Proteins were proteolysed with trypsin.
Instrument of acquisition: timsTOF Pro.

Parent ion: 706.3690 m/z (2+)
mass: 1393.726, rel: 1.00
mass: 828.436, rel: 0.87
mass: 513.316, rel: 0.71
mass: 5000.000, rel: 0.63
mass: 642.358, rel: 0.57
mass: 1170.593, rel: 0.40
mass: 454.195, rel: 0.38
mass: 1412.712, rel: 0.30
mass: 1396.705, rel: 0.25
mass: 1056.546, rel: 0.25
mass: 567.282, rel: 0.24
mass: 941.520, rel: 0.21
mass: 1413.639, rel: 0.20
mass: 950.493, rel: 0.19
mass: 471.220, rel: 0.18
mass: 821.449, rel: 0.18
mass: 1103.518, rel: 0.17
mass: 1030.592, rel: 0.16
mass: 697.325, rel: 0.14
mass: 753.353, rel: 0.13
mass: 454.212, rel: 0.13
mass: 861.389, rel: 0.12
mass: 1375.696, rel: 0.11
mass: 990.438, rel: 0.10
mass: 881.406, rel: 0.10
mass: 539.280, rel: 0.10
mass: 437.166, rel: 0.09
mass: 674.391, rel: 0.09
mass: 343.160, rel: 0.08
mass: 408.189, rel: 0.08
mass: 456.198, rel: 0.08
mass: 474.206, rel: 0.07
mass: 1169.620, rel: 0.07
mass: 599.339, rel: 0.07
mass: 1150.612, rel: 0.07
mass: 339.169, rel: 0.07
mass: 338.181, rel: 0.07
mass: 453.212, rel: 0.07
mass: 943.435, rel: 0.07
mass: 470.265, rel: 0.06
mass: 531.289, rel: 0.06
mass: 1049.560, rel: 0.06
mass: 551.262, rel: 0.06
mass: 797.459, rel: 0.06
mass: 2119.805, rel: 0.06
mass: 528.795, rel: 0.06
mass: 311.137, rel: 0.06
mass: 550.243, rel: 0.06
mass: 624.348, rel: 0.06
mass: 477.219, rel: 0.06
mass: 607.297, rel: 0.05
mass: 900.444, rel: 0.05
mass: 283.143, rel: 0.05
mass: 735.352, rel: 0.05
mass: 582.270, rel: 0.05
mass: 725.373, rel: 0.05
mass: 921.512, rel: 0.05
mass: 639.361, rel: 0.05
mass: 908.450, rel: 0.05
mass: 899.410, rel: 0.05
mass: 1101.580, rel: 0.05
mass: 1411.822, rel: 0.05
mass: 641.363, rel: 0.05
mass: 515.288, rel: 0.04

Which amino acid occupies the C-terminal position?
R, arginine.

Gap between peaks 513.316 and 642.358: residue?
The spacing comes out at 129.042. That corresponds to glutamate (E), residue mass 129.043.

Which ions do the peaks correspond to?
338.181 (b3-H2O), 339.169 (b3-NH3), 343.160 (internal IND), 453.212 (b4-H2O), 454.195 (b4-NH3), 471.220 (b4), 513.316 (y4), 567.282 (b5-NH3), 624.348 (y5-H2O), 642.358 (y5), 753.353 (b6-NH3), 828.436 (y6), 941.520 (y7), 1056.546 (y8), 1170.593 (y9)

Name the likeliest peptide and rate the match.
QINDLWEPLQR - 0.99

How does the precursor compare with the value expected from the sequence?
By calculation the m/z is 706.3701, which means an error of -1.5 ppm.

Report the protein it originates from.
Formimidoyltransferase-cyclodeaminase (XAT740_LOCUS21556, A0A814TJS2, Adineta ricciae), residues 867 to 877 (shared; other genes: 1).

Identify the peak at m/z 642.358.
Identity of m/z 642.358: y5 - the last 5 residues (EPLQR), charge 1+.